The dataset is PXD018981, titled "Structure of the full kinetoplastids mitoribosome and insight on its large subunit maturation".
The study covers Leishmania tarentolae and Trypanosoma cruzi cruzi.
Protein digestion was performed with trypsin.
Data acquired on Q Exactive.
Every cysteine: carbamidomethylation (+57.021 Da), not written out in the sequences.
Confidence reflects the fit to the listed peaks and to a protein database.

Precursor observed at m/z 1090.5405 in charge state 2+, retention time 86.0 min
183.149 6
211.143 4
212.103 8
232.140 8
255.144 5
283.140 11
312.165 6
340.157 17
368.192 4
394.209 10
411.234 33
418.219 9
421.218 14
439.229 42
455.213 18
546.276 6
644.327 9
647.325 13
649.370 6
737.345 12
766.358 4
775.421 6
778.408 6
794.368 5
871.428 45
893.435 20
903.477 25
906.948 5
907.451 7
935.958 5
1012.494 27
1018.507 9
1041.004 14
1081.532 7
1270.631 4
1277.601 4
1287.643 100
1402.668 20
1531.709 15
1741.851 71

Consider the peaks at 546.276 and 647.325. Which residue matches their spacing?
Measured gap 101.049 versus residue mass 101.048: a match to threonine (T).

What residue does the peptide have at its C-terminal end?
R, arginine.

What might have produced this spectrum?
VGPGGAPIEDPTADQKTQWGR
Reliability: 99%
Not ruled out: none found

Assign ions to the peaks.
PI-CO internal at 183.149; PI internal at 211.143; GPG internal at 212.103; y2 at 232.140; PGGA internal at 283.140; b5 at 368.192; a6 at 411.234; y3 at 418.219; b6-H2O at 421.218; b6 at 439.229; PIED internal at 455.213; y4 at 546.276; y11²⁺ at 644.327; y5 at 647.325; b8 at 649.370; y13²⁺ at 766.358; y6 at 775.421; b9 at 778.408; y15²⁺ at 871.428; b10 at 893.435; y7 at 903.477; y16²⁺ at 906.948; y16²⁺ iso1 at 907.451; y19²⁺ at 1012.494; y8 at 1018.507; y20²⁺ at 1041.004; precursor-H2O²⁺ at 1081.532; b14 at 1277.601; y11 at 1287.643; y12 at 1402.668; y13 at 1531.709; y15 at 1741.851